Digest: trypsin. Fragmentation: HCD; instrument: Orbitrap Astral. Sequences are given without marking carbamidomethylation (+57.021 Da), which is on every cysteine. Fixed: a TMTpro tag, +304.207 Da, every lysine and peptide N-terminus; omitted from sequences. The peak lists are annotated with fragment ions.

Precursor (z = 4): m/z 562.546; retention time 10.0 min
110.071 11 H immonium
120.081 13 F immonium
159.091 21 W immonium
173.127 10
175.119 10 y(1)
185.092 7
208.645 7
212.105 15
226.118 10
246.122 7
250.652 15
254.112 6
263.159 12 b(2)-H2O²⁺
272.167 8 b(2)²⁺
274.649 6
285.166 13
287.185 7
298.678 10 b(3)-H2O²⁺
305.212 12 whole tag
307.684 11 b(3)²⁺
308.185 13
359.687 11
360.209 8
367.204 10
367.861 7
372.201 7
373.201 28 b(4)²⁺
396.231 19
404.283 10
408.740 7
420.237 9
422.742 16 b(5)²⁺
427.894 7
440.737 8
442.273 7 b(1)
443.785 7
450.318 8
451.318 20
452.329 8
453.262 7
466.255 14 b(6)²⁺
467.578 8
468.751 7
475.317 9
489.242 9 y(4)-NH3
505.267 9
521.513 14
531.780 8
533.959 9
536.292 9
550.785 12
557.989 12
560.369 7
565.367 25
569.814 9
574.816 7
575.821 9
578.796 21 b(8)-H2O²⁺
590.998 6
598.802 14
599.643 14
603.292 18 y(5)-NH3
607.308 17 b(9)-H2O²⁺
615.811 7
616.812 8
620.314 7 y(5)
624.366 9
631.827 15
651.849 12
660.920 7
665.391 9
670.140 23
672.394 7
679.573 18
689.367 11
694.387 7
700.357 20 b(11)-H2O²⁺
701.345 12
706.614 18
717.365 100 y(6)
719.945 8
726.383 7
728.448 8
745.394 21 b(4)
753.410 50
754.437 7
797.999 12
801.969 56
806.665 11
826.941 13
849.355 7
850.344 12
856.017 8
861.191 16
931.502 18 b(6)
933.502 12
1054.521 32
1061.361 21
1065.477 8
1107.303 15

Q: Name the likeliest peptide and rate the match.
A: HTAMVSWGGVSIPNSPFR (confident, 99%)

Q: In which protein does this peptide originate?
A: Filamin-A (FLNA, P21333), residues 743 to 760.

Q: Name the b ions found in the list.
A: b1, b2, b3, b4, b5 and b6.